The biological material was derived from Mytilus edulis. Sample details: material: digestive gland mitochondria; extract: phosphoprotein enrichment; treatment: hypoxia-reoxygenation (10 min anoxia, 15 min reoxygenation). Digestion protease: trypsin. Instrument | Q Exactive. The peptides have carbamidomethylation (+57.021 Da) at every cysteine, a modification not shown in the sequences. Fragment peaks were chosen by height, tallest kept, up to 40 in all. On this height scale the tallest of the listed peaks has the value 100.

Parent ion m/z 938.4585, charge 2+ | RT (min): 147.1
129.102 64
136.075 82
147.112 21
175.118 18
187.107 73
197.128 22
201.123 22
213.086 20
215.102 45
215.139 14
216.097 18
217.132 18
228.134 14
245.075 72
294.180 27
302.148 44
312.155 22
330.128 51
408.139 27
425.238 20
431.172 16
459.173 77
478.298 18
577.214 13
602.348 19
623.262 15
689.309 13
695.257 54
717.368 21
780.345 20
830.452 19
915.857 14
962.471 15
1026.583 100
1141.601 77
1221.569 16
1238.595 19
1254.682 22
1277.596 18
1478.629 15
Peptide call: DVDEYIDPVIDNVLEK
Confidence: probable, 90%
Molecular formula: C83H130N18O31; Calculated monoisotopic mass: 1874.9149 Da; Precursor mass error: -6.7 ppm; Explained intensity: 68%; Cleavages seen: 10 of 15; Protein: DNAH (MEDL_730, A0A8S3PPL8); Residues: 869-884; Organism: Mytilus edulis; Measured neutral mass: 1874.902 Da
Marked peaks:
  129.102 y1-H2O
  136.075 imm(Y)
  147.112 y1
  187.107 a2
  197.128 internal PV
  213.086 internal DP
  215.102 b2
  245.075 internal DE
  312.155 internal DPV
  330.128 b3
  408.139 internal DEY
  425.238 internal IDPV
  431.172 a4
  459.173 b4
  602.348 y5
  717.368 y6
  830.452 y7
  1026.583 y9
  1141.601 y10
  1254.682 y11